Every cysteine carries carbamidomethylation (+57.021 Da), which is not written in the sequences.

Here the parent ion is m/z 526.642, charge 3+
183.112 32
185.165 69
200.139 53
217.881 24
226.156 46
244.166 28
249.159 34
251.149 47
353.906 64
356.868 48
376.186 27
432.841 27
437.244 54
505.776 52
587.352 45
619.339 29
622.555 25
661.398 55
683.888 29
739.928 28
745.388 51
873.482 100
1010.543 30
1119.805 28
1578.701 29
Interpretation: VLKQVHPDTGISRK [90%]
Molecular formula: C69H120N22O20 | Monoisotopic mass: 1576.9049 Da | Bond coverage: 5 of 13 | Neutral mass: 1576.904 Da | Residues the ladder does not order: L2-K3, Q4-V5, P7-D8, T9-K14
Peak identities:
185.165	a2
226.156	b4-18^2
437.244	y8^2
505.776	y9^2
619.339	y11^2
661.398	y6
739.928	y13^2
873.482	y8
1010.543	y9

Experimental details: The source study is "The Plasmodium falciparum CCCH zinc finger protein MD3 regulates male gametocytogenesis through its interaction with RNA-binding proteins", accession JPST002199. Sample details: organism: Plasmodium falciparum. The digesting enzyme was trypsin. Fragmentation technique: HCD.